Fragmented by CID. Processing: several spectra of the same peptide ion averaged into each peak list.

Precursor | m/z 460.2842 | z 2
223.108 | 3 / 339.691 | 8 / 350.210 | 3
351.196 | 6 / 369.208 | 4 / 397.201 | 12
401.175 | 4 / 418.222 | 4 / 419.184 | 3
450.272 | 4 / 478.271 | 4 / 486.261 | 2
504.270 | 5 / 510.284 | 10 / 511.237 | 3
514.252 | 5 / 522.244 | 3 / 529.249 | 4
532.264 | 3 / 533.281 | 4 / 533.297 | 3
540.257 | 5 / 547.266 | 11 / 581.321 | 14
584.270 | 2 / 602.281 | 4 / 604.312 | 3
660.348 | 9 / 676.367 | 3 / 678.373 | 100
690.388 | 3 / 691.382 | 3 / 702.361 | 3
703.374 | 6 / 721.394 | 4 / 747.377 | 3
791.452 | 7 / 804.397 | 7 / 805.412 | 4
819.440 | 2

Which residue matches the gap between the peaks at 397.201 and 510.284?
A residue mass of 113.084, that of leucine or isoleucine (L/I), matches the observed gap of 113.083.

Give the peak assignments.
339.691 y6++; 369.208 internal-PAIS; 397.201 y3; 510.284 y4; 532.264 internal-PAISY; 581.321 y5; 678.373 y6; 791.452 y7

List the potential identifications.
KIPAISYK (prob. 0.99)

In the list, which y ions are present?
y3, y4, y5, y6 and y7.